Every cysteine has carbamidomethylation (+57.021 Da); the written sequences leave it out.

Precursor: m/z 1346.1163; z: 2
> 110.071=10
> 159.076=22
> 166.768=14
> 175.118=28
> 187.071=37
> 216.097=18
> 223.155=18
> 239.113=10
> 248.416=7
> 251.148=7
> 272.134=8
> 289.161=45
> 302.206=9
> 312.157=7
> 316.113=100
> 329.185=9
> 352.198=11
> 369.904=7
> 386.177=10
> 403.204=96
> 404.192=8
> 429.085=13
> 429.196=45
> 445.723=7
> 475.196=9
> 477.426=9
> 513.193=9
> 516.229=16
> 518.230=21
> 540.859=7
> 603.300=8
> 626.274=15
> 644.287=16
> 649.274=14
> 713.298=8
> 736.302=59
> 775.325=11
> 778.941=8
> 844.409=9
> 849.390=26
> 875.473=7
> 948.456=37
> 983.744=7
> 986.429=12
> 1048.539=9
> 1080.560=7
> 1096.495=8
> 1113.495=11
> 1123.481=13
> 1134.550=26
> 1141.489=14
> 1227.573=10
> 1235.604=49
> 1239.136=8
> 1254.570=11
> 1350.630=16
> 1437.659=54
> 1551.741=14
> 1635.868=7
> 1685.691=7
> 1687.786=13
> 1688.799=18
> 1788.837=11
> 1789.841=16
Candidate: DAELSQMQTHISDTSVVLSMDNNR
Match confidence: very strong
Close rivals: -
Mods: none | Elemental formula: C108H179N33O43S2 | Calculated monoisotopic mass: 2690.2276 Da | Explained intensity: 82% | Cleavages seen: 21 of 23 | Measured neutral mass: 2690.218 Da | Order not shown by the fragments: D1-A2, S15-V16
Peaks accounted for:
| m/z | ion |
|---|---|
| 110.07 | imm. H |
| 159.08 | a2 |
| 175.12 | y1 |
| 187.07 | b2 |
| 216.10 | int SQ |
| 223.16 | int HI-CO |
| 239.11 | int TH |
| 251.15 | int HI |
| 272.13 | y2-NH3 |
| 289.16 | y2 |
| 316.11 | b3 |
| 352.20 | int THI |
| 386.18 | y3-NH3 |
| 403.20 | y3 |
| 429.20 | b4 |
| 475.20 | int SQMQ |
| 516.23 | b5 |
| 518.23 | y4 |
| 626.27 | b6-H2O |
| 644.29 | b6 |
| 649.27 | y5 |
| 736.30 | y6 |
| 775.33 | b7 |
| 844.41 | y15²⁺ |
| 849.39 | y7 |
| 948.46 | y8 |
| 986.43 | b9-H2O |
| 1113.50 | a10 |
| 1123.48 | b10-H2O |
| 1134.55 | y10 |
| 1141.49 | b10 |
| 1235.60 | y11 |
| 1254.57 | b11 |
| 1350.63 | y12 |
| 1437.66 | y13 |
| 1687.79 | y15 |
| 1688.80 | y15+i |
| 1788.84 | y16 |
| 1789.84 | y16+i |

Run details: In terms of species, the sample is from Homo sapiens. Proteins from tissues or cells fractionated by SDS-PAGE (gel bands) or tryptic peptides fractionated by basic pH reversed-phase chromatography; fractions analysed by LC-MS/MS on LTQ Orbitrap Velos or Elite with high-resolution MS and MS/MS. Peptides were fragmented with HCD.